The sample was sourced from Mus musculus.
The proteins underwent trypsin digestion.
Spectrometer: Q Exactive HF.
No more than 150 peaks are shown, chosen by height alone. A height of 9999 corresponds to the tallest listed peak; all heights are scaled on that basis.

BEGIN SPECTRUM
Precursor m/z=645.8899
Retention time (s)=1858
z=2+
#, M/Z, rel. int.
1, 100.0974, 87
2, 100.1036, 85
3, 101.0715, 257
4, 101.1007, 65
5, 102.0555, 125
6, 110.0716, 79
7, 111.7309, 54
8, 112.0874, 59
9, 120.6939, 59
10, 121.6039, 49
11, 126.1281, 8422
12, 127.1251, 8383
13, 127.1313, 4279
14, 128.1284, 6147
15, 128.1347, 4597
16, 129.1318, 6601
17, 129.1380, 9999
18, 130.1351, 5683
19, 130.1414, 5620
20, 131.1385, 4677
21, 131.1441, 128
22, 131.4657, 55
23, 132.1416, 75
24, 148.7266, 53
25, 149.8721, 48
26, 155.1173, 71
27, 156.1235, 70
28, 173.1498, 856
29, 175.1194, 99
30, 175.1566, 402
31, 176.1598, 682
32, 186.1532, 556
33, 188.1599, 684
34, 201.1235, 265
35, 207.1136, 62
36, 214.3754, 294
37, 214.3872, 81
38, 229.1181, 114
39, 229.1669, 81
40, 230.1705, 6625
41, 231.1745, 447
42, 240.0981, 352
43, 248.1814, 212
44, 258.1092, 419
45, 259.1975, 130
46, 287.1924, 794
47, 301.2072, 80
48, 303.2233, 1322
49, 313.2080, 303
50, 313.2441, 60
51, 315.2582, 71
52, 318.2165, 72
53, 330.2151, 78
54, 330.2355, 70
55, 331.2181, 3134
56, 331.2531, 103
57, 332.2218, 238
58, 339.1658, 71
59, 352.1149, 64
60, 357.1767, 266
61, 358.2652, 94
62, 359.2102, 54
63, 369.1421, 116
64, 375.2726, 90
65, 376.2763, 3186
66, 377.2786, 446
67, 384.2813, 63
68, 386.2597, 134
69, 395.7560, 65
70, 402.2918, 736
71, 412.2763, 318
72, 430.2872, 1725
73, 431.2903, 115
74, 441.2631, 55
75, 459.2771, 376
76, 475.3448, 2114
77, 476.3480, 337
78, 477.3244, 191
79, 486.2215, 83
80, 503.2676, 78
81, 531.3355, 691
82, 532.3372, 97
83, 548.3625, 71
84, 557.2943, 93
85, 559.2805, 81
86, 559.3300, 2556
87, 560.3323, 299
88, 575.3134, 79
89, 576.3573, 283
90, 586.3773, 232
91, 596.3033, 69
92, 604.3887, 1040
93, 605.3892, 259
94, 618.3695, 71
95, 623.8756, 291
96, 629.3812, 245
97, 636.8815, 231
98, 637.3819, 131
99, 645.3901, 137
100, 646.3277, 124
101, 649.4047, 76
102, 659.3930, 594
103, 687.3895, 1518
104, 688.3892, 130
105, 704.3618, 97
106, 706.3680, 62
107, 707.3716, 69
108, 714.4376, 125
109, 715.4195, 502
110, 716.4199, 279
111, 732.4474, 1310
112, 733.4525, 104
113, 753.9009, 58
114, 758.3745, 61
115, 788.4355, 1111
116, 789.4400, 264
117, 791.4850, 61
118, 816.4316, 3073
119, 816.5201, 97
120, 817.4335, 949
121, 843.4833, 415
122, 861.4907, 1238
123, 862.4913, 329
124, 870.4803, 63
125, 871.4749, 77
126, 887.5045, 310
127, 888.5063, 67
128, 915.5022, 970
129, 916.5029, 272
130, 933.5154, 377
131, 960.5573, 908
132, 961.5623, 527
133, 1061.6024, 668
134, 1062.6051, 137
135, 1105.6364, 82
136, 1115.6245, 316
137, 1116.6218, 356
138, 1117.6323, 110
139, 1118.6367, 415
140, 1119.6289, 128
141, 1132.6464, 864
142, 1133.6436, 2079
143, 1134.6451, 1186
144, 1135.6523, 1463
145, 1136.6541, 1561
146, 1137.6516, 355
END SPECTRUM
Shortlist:
- (tmt)-TVEQEVK(tmt) (confident)
Intensity explained: 84%
Bonds covered: 6 of 6
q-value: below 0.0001
Taxon: Mus musculus
Precursor neutral mass: 1289.765 Da
Order taken from the database: none
Interpreted peaks: 376.2763 y1, 475.3448 y2, 604.3887 y3, 732.4474 y4, 861.4907 y5, 960.5573 y6, 331.2181 b1, 430.2872 b2, 559.3300 b3, 687.3895 b4, 816.4316 b5, 915.5022 b6, 358.2652 y1-H2O, 586.3773 y3-H2O, 714.4376 y4-H2O, 715.4195 y4-NH3, 843.4833 y5-H2O, 412.2763 b2-H2O, 303.2233 a1, 402.2918 a2, 531.3355 a3, 659.3930 a4, 788.4355 a5, 887.5045 a6, 636.8815 p-H2O 2+, 201.1235 internal-VE-CO, 229.1181 internal-VE, 240.0981 internal-EQ-H2O, 258.1092 internal-EQ, 339.1658 internal-VEQ-H2O, 357.1767 internal-VEQ, 486.2215 internal-VEQE, 101.0715 imm Q, 102.0555 imm E, 230.1705 cleaved tag, 126.1281 reporter, 127.1251 reporter, 127.1313 reporter, 128.1284 reporter, 128.1347 reporter, 129.1318 reporter, 129.1380 reporter, 130.1351 reporter, 130.1414 reporter, 131.1385 reporter, 131.1441 reporter, 132.1416 reporter M+1, 231.1745 cleaved tag M+1, 332.2218 b1 M+1, 377.2786 y1 M+1, 431.2903 b2 M+1, 476.3480 y2 M+1, 532.3372 a3 M+1, 560.3323 b3 M+1, 605.3892 y3 M+1, 637.3819 p-H2O 2+ M+1, 688.3892 b4 M+1, 733.4525 y4 M+1, 789.4400 a5 M+1, 817.4335 b5 M+1, 862.4913 y5 M+1, 888.5063 a6 M+1, 916.5029 b6 M+1, 961.5623 y6 M+1
Probable co-eluting peptide: (tmt)-AASLGSSQPSRPHVGEAATATK(tmt) (4+, m/z 646.11): 459.2771 b3, 477.3244 y2, 548.3625 y3, 629.3812 b5, 649.4047 y4, 716.4199 b6, 791.4850 y6